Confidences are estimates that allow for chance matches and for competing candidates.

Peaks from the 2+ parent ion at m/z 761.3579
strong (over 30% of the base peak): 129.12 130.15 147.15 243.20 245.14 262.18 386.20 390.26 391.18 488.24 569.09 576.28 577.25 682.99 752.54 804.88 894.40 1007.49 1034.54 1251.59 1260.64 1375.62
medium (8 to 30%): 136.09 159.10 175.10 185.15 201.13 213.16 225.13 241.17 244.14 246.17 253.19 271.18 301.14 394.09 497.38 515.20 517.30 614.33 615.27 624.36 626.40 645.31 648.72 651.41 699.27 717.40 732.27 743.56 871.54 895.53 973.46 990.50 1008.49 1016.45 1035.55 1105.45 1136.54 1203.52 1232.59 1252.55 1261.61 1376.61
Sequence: (+42.01)-DLDELSRYPEDK
Posterior probability: 75%
Precursor neutral mass: 1520.701 Da
Annotation: y1-H2O (129.12); a1 (130.15); Imm-Y (136.09); y1 (147.15); a2 (243.20); y2-NH3 (245.14); b2-H2O (253.19); y2 (262.18); b2 (271.18); b3 (386.20); y3 (391.18); y4 (488.24); b4 (515.20); y9++ (569.09); y10++ (626.40); y5 (651.41); y11++ (682.99); precursor-H2O++ (752.54); b7 (871.54); y7 (894.40); y7 M+1 (895.53); y8-NH3 (990.50); y8 (1007.49); y8 M+1 (1008.49); b8-H2O (1016.45); b8 (1034.54); b8 M+1 (1035.55); y9 (1136.54); a10 (1232.59); y10 (1251.59); y10 M+1 (1252.55); b10 (1260.64); b10 M+1 (1261.61); b11 (1375.62); b11 M+1 (1376.61)

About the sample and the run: Organisms in this study: Homo sapiens and Mus musculus. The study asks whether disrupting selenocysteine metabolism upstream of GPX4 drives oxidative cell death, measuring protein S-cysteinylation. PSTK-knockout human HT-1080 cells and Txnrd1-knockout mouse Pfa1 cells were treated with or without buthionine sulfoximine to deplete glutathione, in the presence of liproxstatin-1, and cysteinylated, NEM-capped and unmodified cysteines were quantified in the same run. Experimental condition: extract: in-gel tryptic digest. Protease used: trypsin. The instrument in this experiment was Orbitrap Fusion Lumos; ions were fragmented by HCD. Fragment masses are of low resolution, good to about 0.5 m/z.